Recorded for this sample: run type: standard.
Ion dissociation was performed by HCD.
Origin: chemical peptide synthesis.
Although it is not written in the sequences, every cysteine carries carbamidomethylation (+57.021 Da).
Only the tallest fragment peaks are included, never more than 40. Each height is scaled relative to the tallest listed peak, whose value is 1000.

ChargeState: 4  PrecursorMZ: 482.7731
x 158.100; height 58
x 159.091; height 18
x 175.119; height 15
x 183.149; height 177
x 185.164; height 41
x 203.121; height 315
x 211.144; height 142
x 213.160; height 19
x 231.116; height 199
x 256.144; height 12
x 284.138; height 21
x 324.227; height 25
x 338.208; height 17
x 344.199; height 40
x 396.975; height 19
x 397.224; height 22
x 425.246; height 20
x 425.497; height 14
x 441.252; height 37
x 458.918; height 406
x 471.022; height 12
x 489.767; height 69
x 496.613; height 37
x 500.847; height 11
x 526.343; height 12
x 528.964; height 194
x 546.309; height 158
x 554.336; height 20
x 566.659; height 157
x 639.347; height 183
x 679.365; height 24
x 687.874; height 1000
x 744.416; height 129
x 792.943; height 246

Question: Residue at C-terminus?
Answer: The residue is arginine (R).

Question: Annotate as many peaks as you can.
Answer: 159.091 imm W; 175.119 y1; 183.149 internal LP-CO; 185.164 internal VL-CO; 203.121 a2; 211.144 internal LP; 213.160 internal VL; 231.116 b2; 256.144 internal PW-CO; 284.138 internal PW; 324.227 internal LPL; 344.199 b3; 396.975 y12++++; 397.224 internal LPW; 425.246 y13++++; 425.497 y13++++ isotope; 441.252 b4; 458.918 y10+++; 489.767 y7++; 496.613 y11+++; 526.343 a5; 528.964 y12+++; 546.309 y8++; 554.336 b5; 566.659 y13+++; 639.347 y9++; 679.365 y10-NH3++; 687.874 y10++; 744.416 y11++; 792.943 y12++

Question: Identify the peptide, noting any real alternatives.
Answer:
1. MVLPLPWLSRYHFLR (99%)